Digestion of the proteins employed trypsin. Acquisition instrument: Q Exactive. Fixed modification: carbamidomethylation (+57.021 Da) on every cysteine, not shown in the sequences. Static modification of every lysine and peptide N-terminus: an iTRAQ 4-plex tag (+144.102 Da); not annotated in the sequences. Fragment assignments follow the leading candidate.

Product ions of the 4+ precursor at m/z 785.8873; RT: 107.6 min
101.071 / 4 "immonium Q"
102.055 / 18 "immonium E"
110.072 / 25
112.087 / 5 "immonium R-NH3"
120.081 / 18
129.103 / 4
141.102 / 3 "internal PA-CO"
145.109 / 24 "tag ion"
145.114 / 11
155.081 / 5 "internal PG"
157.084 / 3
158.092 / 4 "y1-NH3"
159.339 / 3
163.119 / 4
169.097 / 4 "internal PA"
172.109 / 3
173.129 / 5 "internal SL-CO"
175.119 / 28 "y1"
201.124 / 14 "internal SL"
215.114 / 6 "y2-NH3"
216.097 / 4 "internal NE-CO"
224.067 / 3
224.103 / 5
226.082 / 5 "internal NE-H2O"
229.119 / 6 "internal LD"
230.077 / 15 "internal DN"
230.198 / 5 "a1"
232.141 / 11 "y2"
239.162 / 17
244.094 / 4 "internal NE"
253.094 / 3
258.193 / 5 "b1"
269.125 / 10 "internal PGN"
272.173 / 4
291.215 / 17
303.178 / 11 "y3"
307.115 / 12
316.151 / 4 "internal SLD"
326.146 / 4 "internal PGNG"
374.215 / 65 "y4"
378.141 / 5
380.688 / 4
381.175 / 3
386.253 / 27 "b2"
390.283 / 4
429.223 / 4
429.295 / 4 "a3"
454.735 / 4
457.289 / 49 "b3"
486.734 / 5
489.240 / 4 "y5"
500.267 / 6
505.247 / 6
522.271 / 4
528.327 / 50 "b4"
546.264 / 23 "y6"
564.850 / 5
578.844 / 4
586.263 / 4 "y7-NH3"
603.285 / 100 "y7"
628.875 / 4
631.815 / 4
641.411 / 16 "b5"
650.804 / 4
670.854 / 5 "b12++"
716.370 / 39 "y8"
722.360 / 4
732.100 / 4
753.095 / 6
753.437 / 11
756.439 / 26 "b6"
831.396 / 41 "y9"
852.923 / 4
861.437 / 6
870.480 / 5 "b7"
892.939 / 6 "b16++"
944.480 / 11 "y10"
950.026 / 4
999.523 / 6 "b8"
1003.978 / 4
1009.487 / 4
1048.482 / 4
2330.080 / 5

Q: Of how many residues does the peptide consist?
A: 31 residues.

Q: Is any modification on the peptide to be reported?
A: Reportable modification: yes; oxidation on M15.

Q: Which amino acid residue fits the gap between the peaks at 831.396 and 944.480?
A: For a gap of 113.084, the match is leucine or isoleucine (L/I), with residue mass 113.084.

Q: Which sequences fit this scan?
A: LQAALDNEAGGRPAM(+15.99)EPGNGSLDLGGDAAGR, 99%